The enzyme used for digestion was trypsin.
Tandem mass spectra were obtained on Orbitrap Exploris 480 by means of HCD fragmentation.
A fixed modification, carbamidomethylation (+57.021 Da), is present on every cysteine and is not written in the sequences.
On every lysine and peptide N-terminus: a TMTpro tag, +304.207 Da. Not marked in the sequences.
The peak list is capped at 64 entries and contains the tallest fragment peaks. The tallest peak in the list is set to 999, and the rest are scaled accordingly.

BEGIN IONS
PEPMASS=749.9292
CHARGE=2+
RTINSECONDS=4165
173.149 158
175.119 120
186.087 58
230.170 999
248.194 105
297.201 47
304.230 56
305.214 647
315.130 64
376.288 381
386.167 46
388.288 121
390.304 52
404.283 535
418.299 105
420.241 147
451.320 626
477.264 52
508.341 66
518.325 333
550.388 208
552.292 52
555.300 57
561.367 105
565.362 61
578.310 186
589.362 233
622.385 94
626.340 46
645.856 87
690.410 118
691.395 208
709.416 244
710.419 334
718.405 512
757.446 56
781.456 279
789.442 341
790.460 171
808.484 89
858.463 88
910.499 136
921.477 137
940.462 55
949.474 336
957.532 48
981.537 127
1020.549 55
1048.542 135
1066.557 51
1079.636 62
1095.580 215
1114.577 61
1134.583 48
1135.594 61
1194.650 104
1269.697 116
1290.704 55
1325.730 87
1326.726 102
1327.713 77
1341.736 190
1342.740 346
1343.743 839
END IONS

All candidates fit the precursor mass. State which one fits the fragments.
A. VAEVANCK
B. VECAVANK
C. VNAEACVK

Answer: C
Matches (b and y ions) = 4 for A, 5 for B and 14 for C.

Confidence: firm, 99%
Assignments:
186.087	NA internal
305.214	tag ion
315.130	NAE internal
376.288	a1
386.167	NAEA internal
404.283	b1
451.320	y1
518.325	b2
550.388	y2
561.367	a3
589.362	b3
690.410	a4
710.419	y3
718.405	b4
781.456	y4
789.442	b5
910.499	y5
921.477	a6
949.474	b6
981.537	y6
1020.549	a7
1048.542	b7
1095.580	y7